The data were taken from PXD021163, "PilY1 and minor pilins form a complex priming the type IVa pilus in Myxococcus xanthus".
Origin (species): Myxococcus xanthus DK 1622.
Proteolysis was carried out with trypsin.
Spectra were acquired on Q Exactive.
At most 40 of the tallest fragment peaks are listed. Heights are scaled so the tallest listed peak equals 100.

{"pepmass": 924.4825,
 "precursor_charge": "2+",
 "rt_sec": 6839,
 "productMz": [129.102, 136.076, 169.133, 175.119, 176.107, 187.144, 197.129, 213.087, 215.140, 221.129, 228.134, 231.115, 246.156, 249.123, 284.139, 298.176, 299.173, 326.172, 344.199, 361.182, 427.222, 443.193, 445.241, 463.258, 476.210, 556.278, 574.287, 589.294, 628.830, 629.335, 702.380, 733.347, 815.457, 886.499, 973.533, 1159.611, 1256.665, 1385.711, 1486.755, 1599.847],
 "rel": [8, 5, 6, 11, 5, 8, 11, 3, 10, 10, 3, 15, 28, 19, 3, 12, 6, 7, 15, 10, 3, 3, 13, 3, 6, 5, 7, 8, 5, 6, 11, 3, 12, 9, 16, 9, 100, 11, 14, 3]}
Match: FTLTEPWSALLLDDAR
Certainty: almost certain, 99%
Not ruled out: none
Modifications: none
Elemental formula: C85H130N20O26
Mass error: +2.1 ppm
Matched intensity: 84%
Cleavages seen: 14 of 15
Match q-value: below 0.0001
Protein: 2OG-Fe dioxygenase family protein (MXAN_6813, Q1CXE3)
Position in protein: 195-210
Organism: Myxococcus xanthus
Residues whose order the peaks leave open: F1-T2
Labelled peaks: {"175.119": "y1+", "187.144": "int. TL-CO", "197.129": "int. TL-H2O", "215.140": "int. TL", "221.129": "a2+", "231.115": "b2-H2O+", "246.156": "y2+", "249.123": "b2+", "284.139": "int. PW", "344.199": "b3-H2O+", "361.182": "y3+", "445.241": "b4-H2O+", "463.258": "b4+", "476.210": "y4+", "574.287": "b5-H2O+", "589.294": "y5+", "628.830": "y11++", "629.335": "y11++ 13C", "702.380": "y6+", "815.457": "y7+", "886.499": "y8+", "973.533": "y9+", "1159.611": "y10+", "1256.665": "y11+", "1385.711": "y12+", "1486.755": "y13+", "1599.847": "y14+"}